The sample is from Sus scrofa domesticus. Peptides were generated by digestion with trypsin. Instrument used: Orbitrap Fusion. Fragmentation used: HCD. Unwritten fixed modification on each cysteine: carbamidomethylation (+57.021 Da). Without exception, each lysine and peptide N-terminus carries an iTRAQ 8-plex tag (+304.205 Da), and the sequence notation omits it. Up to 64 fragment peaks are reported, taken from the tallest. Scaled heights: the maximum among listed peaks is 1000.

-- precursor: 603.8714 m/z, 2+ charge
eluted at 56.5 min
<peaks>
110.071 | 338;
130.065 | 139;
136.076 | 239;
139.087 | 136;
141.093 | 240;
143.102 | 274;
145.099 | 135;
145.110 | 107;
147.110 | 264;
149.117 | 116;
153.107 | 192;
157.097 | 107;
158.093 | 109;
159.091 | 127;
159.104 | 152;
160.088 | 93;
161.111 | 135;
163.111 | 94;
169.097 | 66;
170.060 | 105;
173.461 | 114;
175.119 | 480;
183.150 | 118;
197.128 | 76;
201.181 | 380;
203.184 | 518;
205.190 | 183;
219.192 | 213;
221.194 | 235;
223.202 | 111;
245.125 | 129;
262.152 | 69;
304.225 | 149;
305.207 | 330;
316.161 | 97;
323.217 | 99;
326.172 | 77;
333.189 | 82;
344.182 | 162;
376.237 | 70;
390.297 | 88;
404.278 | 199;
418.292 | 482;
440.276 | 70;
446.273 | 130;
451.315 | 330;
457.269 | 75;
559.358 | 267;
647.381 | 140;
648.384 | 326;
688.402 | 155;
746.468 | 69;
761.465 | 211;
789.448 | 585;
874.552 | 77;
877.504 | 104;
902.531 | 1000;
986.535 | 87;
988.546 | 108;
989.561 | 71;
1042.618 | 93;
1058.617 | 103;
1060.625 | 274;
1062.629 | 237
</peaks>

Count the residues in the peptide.
8 residues.

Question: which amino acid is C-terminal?
It is arginine (R).

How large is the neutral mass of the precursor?
By the relation M = (m/z − 1.00728) × 2, M is 1205.728 Da.

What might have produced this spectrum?
1. LTEILASR - 98%

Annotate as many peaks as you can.
158.093 is y1-NH3 | 175.119 is y1 | 245.125 is y2-NH3 | 262.152 is y2 | 316.161 is y3-NH3 | 326.172 is internal-TEI-H2O | 333.189 is y3 | 344.182 is internal-TEI | 446.273 is y4 | 457.269 is internal-TEIL | 559.358 is y5 | 648.384 is b3 | 688.402 is y6 | 761.465 is b4 | 789.448 is y7 | 874.552 is b5

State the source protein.
Annexin (A0A8D1I912), residues 115 to 122; the same sequence is also encoded elsewhere (other genes: 23).